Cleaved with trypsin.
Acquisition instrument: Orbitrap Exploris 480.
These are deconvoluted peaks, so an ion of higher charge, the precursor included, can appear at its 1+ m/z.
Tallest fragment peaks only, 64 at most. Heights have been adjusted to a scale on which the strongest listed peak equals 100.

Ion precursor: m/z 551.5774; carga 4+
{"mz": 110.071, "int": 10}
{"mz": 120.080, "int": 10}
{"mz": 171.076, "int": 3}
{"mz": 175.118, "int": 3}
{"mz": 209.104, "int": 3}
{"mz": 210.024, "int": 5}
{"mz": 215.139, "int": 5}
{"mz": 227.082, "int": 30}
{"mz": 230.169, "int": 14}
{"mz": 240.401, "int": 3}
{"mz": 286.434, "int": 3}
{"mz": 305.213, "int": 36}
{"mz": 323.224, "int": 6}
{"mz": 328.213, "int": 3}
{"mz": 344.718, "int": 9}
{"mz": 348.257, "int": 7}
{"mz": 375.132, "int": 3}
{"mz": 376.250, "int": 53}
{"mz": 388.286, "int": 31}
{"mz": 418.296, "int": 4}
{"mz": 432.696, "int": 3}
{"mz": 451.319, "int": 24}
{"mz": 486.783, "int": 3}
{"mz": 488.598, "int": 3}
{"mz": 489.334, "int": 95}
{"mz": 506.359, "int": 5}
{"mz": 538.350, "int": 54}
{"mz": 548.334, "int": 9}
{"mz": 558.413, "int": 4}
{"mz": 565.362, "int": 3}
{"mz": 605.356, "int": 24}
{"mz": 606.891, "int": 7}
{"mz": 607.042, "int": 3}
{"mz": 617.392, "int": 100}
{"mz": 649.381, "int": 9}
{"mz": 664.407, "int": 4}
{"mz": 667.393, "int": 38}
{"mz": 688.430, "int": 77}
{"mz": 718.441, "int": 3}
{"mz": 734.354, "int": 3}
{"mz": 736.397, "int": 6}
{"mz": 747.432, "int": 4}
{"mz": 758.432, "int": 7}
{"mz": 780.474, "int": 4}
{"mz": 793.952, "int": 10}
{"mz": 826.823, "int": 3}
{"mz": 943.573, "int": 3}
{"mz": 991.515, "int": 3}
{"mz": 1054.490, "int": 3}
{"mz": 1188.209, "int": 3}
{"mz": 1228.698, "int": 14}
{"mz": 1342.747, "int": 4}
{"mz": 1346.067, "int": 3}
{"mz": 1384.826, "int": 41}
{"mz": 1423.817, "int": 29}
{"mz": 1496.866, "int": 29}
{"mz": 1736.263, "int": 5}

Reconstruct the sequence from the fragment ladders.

The 4+ precursor ion, m/z 551.5774, has neutral mass 2202.280 Da.

y ions read from the C-terminal end; the starting point is water plus a proton (19.018):
y1 451.319: +432.301 = K(+304.21)
y2 538.350: +87.031 = S
y3 667.393: +129.043 = E
y4 780.474: +113.081 = L/I
y? 1384.826: +604.352 = a stretch of undetermined residues
What remains between the final y ion and the whole peptide (MH+)? 818.46 = a stretch of undetermined residues

With a proton (1.007) as the starting point, the b ladder from the N-terminus reads:
b1 376.250: +375.243 = A with the terminal +304.21
b2 489.334: +113.084 = L/I
b3 617.392: +128.058 = Q
b4 688.430: +71.038 = A
b? 991.515: +303.085 = a stretch of undetermined residues
b? 1423.817: +432.302 = K(+304.21)

The complement of y 1384.826 lies 131.04 from b 688.430: M
The complement of y 1384.826 lies 172.05 from b 991.515: a gap, perhaps D + G

Reading, N- to C-terminus: (tmtpro)-ALQAM<172.05>K(tmtpro)LESK(tmtpro) (unresolved stretches are given as masses). L stands for leucine or isoleucine, which have the same mass.

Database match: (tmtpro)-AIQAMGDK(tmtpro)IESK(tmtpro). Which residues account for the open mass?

GD weighs 172.048, for the gap of 172.05.
Whole peptide: calculated 2202.286 Da, measured 2202.280.

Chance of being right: 99%
Fragment matches:
  305.213 intact tag
  348.257 a1
  375.132 int. AMGD
  376.250 b1
  451.319 y1
  489.334 b2
  538.350 y2
  548.334 int. DK(tmtpro)
  605.356 int. GDK(tmtpro)
  606.891 y5^2
  617.392 b3
  649.381 y3-18
  664.407 y6^2
  667.393 y3
  688.430 b4
  718.441 int. GDK(tmtpro)I
  736.397 int. MGDK(tmtpro)
  758.432 y8^2
  780.474 y4
  793.952 y9^2
  991.515 b7
  1384.826 y7
  1423.817 b8